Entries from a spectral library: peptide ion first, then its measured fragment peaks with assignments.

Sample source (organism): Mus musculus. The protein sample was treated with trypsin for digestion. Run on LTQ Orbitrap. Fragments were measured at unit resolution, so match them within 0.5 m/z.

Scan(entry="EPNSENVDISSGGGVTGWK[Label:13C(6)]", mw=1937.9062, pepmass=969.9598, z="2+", mz_values=[1525.54,1511.99,1424.13,1411.00,1407.56,1382.76,1365.65,1268.85,1169.59,1168.50,1151.58,1116.76,1067.44,1054.67,1053.92,1049.56,981.48,980.47,960.94,953.64,952.61,951.95,943.69,942.64,941.51,940.70,927.57,926.66,925.40,906.59,905.52,887.45,885.43,867.34,854.58,850.20,849.21,832.15,812.41,799.78,798.79,797.62,772.19,767.43,755.40,754.24,753.24,752.34,742.48,735.30,734.44,710.59,709.78,690.35,658.41,653.21,562.03,539.19,521.27,497.40,407.45,396.29,353.02,323.39], intensity_values=[6,4,4,3,3,20,4,14,67,7,7,5,3,11,3,4,3,18,3,11,34,22,3,7,97,14,18,18,6,4,6,3,8,8,24,4,7,4,8,4,4,11,5,22,5,6,4,100,3,7,5,5,4,4,4,16,3,10,7,8,3,6,3,8], label=["","y15","","","","y14","y14-NH3","y13","y12","","y12-H2O","","b10-H2O","y11","","","","b9-H2O","","","","","","y10 13C","y10","","","","","","y18²⁺","","b8","b8-H2O","y9","","","","","","","","","y8","","","","b7-H2O","a7","","","y7","","","","b6-H2O or y6","","b5-H2O","","y4","","y3","","b3-H2O"])
Chance of being right: 99%

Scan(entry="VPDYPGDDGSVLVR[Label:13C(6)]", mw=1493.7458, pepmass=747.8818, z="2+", mz_values=[1299.33,1298.51,1215.55,1184.34,1183.25,1021.39,1020.41,1002.35,924.57,923.46,821.37,739.49,738.71,732.13,731.30,730.27,729.00,712.22,711.07,705.10,704.22,698.85,698.14,674.26,673.37,636.34,635.34,615.97,615.10,598.17,597.04,592.41,588.43,587.32,582.38,579.27,575.25,574.47,570.02,569.13,566.19,548.01,530.14,511.39,510.66,502.00,484.27,474.93,448.14,447.12,431.22,430.20,429.11,411.18,399.29,392.91,385.23,376.16,319.01,316.11,312.09,280.30,262.21,243.04], intensity_values=[3,8,3,6,8,34,100,3,2,6,4,3,6,3,10,42,10,4,5,9,26,13,24,3,5,13,3,4,35,5,34,12,3,11,2,4,3,2,4,6,11,19,11,3,8,5,2,8,4,13,4,4,8,16,3,3,3,11,4,6,2,2,4,3], label=["y12 13C","y12","b12","","","y10 13C","y10","y10-H2O","y9 13C","y9","","","","","","","","","","","","","y13²⁺","","","y6","","","","","","y11²⁺","","","","y5","","","","","","","","","y10²⁺","","","","","a4","","","","","","","","y3-NH3 or y7²⁺","","","b3","","",""])
Chance of being right: 99%

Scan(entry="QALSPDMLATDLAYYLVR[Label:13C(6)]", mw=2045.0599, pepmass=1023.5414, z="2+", mz_values=[1848.76,1847.65,1734.75,1733.65,1654.36,1647.64,1646.67,1636.96,1565.29,1534.67,1490.32,1474.20,1473.26,1435.57,1434.63,1311.37,1310.41,1309.40,1304.59,1303.61,1222.36,1191.52,1190.40,1143.28,1126.31,1125.39,1120.41,1119.53,1118.90,1015.13,1014.45,1006.14,1005.32,1002.39,1001.77,997.43,969.51,956.90,930.73,927.27,923.80,910.26,909.33,904.26,903.42,887.45,867.59,856.17,839.19,838.19,824.47,823.60,815.02,790.35,728.27,726.11,720.33,719.31,629.45,595.10,594.23,556.22,393.21,382.33], intensity_values=[9,12,26,32,10,63,87,9,9,9,12,9,16,13,40,9,17,9,19,49,8,41,100,12,10,15,31,47,10,9,52,60,55,11,16,12,9,12,8,16,11,19,13,17,56,12,22,12,23,17,32,26,11,44,9,12,10,55,11,13,18,50,12,8], label=["","","y15 13C","y15","","y14 13C","y14","","","","","","","y12 13C","y12","b13-NH3 13C","b13-NH3","","y11 13C","y11","","y10 13C","y10","b11","b11-H2O 13C","b11-H2O","y9 13C","y9","","","precursor-H2O²⁺","","","","","","","","","b9","y16²⁺","b9-NH3","b9-H2O","y7 13C","y7","","y15²⁺","b8","b8-NH3","","","","","y6","","b7-NH3","y5 13C","y5","","","b6-H2O","y4","y3",""])
Chance of being right: 99%

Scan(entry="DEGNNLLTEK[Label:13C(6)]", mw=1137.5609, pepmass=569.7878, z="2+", mz_values=[1034.93,969.77,959.39,895.72,894.66,893.23,872.02,837.61,820.73,797.41,781.47,757.20,756.31,745.58,739.67,738.87,738.25,723.55,721.05,643.09,633.41,626.29,609.39,599.65,561.61,560.80,554.72,553.46,552.34,551.64,548.06,542.17,541.29,536.41,533.10,524.23,510.64,497.32,496.46,492.09,488.02,479.35,478.25,469.52,464.41,447.91,416.30,394.48,393.43,391.29,383.34,382.22,339.81,322.14,309.87,302.10,297.93,284.19,278.12,252.27,245.31,226.02,217.20,181.02], intensity_values=[6,8,7,11,100,7,6,5,7,7,5,9,18,8,6,13,18,23,25,12,15,10,23,6,11,54,13,51,48,47,9,12,26,18,12,9,18,17,19,11,7,11,14,10,6,16,6,6,6,8,83,8,6,11,7,9,6,9,5,6,23,7,12,10], label=["","","","y8 13C","y8","","","y7","","","","b7 13C","b7","","","","","y6","","","","b6-NH3","y5","","","precursor-H2O²⁺","","","","","","","","","","","","","y4","","","","","","","y8²⁺","b4","","","","y3","","","","","b3","","b3-H2O","","","b2","","a2",""])
Chance of being right: 99%

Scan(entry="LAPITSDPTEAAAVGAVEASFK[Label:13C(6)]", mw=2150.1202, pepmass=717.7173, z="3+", mz_values=[1208.94,1123.35,1025.30,1000.62,991.85,935.54,926.73,913.52,907.66,894.54,883.49,868.41,866.54,863.74,842.69,834.49,833.44,819.97,814.33,797.82,791.69,782.62,767.79,764.23,758.27,757.23,709.38,708.32,707.25,705.81,701.25,700.35,699.62,698.36,686.41,682.86,682.12,677.46,670.12,669.45,664.18,662.53,661.53,656.26,650.57,639.40,634.43,619.57,612.04,605.45,596.82,593.31,592.27,587.33,584.19,583.25,548.46,528.36,527.36,493.15,468.85,459.27,458.14,405.24], intensity_values=[22,31,21,25,30,23,91,39,22,22,37,24,30,21,35,35,23,24,100,25,30,28,23,23,21,31,21,45,41,33,28,38,32,43,36,28,23,21,22,58,21,22,25,30,25,26,22,45,28,32,23,39,57,56,39,29,39,21,37,25,26,25,39,22], label=["","","","","","y19²⁺","b20²⁺","y9","","","","","","","","","","","y8","","","","","","","","","","","","","","","b7","y6","","","","","b14²⁺","","","","","","","","","","","","","","y5","b12²⁺","b6","","","","","","","y4",""])
Chance of being right: 99%

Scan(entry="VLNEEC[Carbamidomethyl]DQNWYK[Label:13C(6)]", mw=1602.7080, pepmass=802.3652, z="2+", mz_values=[1516.32,1515.29,1453.06,1451.39,1435.15,1392.31,1391.42,1289.56,1288.66,1278.43,1271.35,1239.22,1188.47,1149.34,1148.38,1102.82,1086.42,1077.49,1020.52,1019.03,1002.20,988.40,972.23,952.97,903.59,860.07,859.32,842.20,835.58,825.44,792.86,785.83,785.22,784.20,780.05,776.90,774.22,758.24,746.22,745.18,744.21,727.20,708.94,704.04,697.02,696.37,694.03,688.33,687.30,682.26,680.45,679.28,678.45,621.92,616.16,608.27,594.84,585.11,567.41,540.29,456.21,373.19,293.07,240.92], intensity_values=[8,6,9,13,9,13,27,12,10,13,11,10,11,20,33,12,12,8,14,55,6,7,10,10,9,16,28,27,8,9,21,12,42,24,9,7,9,7,10,8,25,8,7,15,20,47,8,17,100,9,7,9,30,15,18,10,10,10,8,8,15,8,7,7], label=["","","","b11","","y10 13C","y10","","","","b10-NH3","","","y8 13C","y8","","","","","y7","y7-NH3","b8","","","","b7","y6","b7-H2O or y6-NH3","","","","","","","","","","","","","y5","","","","","y10²⁺","","","y10-H2O²⁺","","","","","","y4","","","b5","","","b4","","",""])
Chance of being right: 99%